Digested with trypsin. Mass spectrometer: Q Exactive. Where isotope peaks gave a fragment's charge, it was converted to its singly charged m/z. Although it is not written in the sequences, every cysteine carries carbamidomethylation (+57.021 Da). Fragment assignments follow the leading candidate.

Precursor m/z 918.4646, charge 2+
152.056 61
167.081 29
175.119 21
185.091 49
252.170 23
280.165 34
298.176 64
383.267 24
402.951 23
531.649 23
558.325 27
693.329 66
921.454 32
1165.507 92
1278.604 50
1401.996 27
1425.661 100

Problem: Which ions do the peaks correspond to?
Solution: 175.119 (y1 +R), 693.329 (y6), 921.454 (y8 +ID), 1165.507 (y10 +DE), 1278.604 (y11 +I), 1425.661 (y12 +F), 185.091 (b2 +PS), 298.176 (b3 +I), 558.325 (b5 +IF), 167.081 (b2-H2O), 280.165 (b3-H2O)

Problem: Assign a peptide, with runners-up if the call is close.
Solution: PSIIFIDEIDSLCSAR
ID confidence: 99%